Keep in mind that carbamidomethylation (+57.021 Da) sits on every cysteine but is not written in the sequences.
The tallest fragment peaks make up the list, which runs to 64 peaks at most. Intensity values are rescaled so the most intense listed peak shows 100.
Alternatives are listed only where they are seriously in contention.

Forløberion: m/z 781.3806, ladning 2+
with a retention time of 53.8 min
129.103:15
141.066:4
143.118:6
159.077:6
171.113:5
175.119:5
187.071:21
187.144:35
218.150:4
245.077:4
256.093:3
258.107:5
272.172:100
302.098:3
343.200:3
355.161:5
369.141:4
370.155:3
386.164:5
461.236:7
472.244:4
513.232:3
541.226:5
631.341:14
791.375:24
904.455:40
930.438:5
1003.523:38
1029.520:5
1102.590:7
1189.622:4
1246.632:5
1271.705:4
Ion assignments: y1-H2O at 129.103; int. GI-CO at 143.118; a2 at 159.077; int. GI at 171.113; b2 at 187.071; y2 at 218.150; int. DE at 245.077; int. DEG at 302.098; int. GSVV at 343.200; y4 at 461.236; b6-H2O at 541.226; y6 at 631.341; y7 at 791.375; y8 at 904.455; y9 at 1003.523; y10 at 1102.590; y11 at 1189.622
Top hit: ADEGSVVICGIDQAK
Assignment confidence: 99%
Precursor mass error: +0.8 ppm; Intensity explained: 51%; Bond coverage: 9 of 14; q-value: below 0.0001

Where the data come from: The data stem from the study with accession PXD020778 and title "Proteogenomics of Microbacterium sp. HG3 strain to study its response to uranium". In terms of species, the sample is from Microbacterium sp. Sample conditions: strain: HG3. The digesting enzyme was trypsin. Data were collected on Q Exactive HF.